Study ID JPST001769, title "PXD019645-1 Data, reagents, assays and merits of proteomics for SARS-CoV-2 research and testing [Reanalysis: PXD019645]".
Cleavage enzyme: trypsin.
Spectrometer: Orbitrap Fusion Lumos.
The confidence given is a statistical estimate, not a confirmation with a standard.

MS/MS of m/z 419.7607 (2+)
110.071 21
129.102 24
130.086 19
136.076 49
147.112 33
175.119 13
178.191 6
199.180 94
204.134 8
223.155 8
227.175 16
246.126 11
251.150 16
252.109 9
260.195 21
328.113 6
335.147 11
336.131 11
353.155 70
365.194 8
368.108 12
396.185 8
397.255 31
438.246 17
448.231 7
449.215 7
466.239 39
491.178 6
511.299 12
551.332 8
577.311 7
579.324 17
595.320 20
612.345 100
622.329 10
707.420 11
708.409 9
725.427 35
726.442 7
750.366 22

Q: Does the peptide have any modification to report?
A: No reportable modification.

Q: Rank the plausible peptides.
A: LLTNHLK (95%)

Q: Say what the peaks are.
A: 110.071 [H immonium], 129.102 [y1-H2O], 130.086 [y1-NH3], 147.112 [y1], 199.180 [a2], 223.155 [int HL-CO], 227.175 [b2], 251.150 [int HL], 252.109 [int NH], 260.195 [y2], 335.147 [int TNH-H2O], 353.155 [int TNH], 365.194 [int NHL], 397.255 [y3], 466.239 [int LTNH], 511.299 [y4], 551.332 [a5], 579.324 [b5], 595.320 [y5-NH3], 612.345 [y5], 707.420 [y6-H2O], 708.409 [y6-NH3], 725.427 [y6]

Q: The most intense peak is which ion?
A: m/z 612.345 is labelled y5, which refers to the last 5 residues (TNHLK), charge 1+.

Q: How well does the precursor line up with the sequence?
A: Theory gives m/z 419.7609; the error is then -0.5 ppm.